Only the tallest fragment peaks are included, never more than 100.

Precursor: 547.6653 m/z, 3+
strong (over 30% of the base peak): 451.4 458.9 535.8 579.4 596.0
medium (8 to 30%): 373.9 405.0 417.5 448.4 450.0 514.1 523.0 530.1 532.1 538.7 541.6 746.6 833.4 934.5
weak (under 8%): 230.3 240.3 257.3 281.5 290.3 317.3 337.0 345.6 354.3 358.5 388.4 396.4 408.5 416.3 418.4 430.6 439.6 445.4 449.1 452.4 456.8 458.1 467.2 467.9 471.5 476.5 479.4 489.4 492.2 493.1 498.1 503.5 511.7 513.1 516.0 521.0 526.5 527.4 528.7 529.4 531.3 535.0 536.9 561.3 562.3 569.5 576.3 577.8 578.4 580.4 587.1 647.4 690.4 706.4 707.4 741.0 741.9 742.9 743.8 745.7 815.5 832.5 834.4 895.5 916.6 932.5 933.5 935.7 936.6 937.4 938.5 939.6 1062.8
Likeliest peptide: (+304.21)-ALSAVSTQQK(+304.21)
Confidence: 0.99
Modified residues: a TMTpro tag on the N-terminus and a TMTpro tag on K10; Theoretical neutral mass: 1639.9754 Da; Error: -0.8 ppm; Bond coverage: 6 of 9; Measured neutral mass: 1639.974 Da; Residues the ladder does not order: A1-A4
Interpreted peaks:
451.4,y1
579.4,y2
290.3,y2^2
707.4,y3
354.3,y3^2
405.0,y4^2
448.4,y5^2
647.4,b4
746.6,b5
373.9,b5^2
833.4,b6
417.5,b6^2
934.5,b7
467.9,b7^2
1062.8,b8
532.1,b8^2
596.0,b9^2
562.3,y2-17
690.4,y3-17
458.9,b7-18^2
523.0,b8-18^2
541.6,p-18^3
452.4,y1 13C
580.4,y2 13C
834.4,b6 13C
935.7,b7 13C

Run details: Sample origin: Homo sapiens. The study maps ERK-dependent protein and phosphosite changes in KRAS mutant pancreatic cancer cell lines treated with the selective ERK1/2 inhibitor SCH772984 or DMSO for 1 and 24 h. Each cell line forms one TMTpro 16-plex set (quadruplicates per condition and time), fractionated by high-pH reversed phase and analysed for global proteome and Fe-NTA/TiO2-enriched phosphoproteome. The sample: material: cultured cells; health: pancreatic ductal adenocarcinoma (KRAS mutant); extract: total peptides (global proteome); multiplexed conditions: SCH772984 1 uM vs vehicle (DMSO), 1 h and 24 h; fraction: 15. Cleaved with trypsin. Recorded with CID fragmentation (instrument: Orbitrap Fusion Lumos). The fragment scans are low resolution (about ±0.5 m/z).